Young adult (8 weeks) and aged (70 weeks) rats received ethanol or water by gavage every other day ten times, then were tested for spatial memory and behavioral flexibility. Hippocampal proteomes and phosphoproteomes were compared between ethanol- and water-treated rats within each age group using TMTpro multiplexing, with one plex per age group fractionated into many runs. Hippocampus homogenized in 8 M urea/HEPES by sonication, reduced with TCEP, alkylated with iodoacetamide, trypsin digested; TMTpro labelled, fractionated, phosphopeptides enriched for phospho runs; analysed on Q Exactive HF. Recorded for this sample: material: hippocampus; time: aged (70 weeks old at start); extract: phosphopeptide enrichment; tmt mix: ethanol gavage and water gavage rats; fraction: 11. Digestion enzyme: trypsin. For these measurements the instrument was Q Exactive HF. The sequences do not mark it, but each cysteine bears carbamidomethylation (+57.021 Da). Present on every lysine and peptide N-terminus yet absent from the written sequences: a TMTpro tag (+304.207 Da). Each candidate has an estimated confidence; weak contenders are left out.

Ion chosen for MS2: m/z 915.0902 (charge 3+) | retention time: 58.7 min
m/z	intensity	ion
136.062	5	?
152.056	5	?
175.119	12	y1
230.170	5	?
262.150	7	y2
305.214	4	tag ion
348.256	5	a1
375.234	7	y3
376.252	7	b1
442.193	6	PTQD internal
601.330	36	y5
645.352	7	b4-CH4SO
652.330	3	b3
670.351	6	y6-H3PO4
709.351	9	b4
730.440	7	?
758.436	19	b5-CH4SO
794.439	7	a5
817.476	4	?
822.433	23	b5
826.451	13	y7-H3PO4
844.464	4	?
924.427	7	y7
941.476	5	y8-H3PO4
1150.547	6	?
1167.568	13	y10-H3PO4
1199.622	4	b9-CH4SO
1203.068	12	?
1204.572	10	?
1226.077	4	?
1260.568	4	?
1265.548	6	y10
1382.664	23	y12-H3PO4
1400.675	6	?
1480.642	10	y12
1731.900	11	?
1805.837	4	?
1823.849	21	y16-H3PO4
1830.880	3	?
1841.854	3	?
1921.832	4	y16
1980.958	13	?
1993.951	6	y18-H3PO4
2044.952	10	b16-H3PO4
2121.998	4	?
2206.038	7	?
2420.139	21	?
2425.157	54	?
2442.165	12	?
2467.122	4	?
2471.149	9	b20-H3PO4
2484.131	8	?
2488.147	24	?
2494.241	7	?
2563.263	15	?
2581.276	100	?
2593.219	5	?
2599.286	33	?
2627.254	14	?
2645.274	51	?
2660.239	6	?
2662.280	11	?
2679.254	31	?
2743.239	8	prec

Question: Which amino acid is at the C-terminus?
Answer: Arginine, R.

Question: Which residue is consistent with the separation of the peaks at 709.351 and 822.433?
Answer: That is a gap of 113.082, so it matches leucine or isoleucine (L/I) (residue mass 113.084).

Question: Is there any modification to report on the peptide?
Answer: Yes. The peptide carries the following: oxidation on M2 and phosphorylation on S16.

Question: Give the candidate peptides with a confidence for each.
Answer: AM[Oxidation]EGIPTQDSQPEDRS[Phospho]PELSR
P(correct): 99%

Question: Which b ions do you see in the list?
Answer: b1, b3, b4 and b5.

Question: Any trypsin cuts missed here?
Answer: 1, namely after R15.

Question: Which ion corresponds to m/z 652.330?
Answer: The peak at m/z 652.330 comes from b3, that is, the first 3 residues (AME), charge 1+.